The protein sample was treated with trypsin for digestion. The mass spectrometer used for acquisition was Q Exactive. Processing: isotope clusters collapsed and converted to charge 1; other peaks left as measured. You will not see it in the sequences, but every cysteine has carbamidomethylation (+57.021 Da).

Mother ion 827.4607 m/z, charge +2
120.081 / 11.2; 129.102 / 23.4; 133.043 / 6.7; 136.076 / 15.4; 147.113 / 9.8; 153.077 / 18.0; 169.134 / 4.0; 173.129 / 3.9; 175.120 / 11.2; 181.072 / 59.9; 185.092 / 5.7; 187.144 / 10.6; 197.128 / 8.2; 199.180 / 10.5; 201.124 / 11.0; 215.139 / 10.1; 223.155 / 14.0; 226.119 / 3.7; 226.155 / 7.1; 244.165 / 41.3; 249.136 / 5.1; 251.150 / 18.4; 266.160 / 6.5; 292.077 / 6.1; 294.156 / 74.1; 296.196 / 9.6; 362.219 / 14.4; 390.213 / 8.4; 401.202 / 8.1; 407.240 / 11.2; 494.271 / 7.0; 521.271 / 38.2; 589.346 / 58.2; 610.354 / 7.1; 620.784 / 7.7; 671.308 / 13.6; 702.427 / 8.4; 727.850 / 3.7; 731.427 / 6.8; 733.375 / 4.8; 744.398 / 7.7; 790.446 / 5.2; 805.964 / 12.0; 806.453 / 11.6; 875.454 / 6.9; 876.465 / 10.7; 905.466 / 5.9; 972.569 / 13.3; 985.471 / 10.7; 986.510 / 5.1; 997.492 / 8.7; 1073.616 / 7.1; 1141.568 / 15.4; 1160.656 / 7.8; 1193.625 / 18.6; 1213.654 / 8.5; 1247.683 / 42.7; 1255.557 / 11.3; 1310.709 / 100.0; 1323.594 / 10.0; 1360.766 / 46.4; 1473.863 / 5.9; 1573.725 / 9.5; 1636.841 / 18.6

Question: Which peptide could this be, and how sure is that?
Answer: [+43.0058]-HIISSTGALSLSTVPK
Match probability: 90%

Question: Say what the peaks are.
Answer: 129.102 -> y1-H2O | 147.113 -> y1 | 153.077 -> a1 | 181.072 -> b1 | 226.155 -> y2-H2O | 244.165 -> y2 | 266.160 -> a2 | 294.156 -> b2 | 407.240 -> b3 | 494.271 -> b4 | 731.427 -> y7 | 972.569 -> y10 | 1073.616 -> y11 | 1160.656 -> y12 | 1247.683 -> y13 | 1360.766 -> y14 | 1473.863 -> y15

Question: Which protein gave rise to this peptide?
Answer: Dihydrolipoyl dehydrogenase (NEMVEDRAFT_v1g177276, A7RFT6), residues 201 to 216.